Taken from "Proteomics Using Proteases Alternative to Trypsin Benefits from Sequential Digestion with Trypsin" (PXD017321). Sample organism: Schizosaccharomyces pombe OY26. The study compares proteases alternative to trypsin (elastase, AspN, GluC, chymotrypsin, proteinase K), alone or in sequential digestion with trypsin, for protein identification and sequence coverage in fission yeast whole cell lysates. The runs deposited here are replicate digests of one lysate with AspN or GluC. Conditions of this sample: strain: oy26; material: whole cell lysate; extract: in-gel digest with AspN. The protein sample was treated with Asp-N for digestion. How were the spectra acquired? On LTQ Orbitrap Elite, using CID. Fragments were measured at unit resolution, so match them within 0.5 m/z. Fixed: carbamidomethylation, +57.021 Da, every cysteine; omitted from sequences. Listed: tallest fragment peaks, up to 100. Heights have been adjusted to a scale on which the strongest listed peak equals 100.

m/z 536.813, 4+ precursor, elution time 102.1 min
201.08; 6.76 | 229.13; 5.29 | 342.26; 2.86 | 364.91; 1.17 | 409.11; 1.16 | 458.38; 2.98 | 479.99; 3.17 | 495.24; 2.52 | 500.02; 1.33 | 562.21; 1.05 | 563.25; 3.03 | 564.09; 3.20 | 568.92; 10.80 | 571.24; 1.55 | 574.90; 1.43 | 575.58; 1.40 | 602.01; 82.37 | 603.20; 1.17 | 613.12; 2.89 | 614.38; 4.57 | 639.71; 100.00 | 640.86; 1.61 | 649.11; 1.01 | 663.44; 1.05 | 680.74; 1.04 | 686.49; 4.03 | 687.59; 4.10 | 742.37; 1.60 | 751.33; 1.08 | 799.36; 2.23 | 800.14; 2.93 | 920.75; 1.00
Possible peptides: {"DLIVEAINKAGYEGKIKIGL": "high"}
Formula: C98H166N24O29; Intensity explained: 79%; Backbone bonds with an ion: 3 of 19; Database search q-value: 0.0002; From protein: Enolase 1-1 (eno101, P40370); Location: 226-245; Observed mass: 2143.223 Da
Identified fragments: 639.71 y18+++, 602.01 y17+++, 568.92 y16+++, 201.08 a2, 229.13 b2, 342.26 b3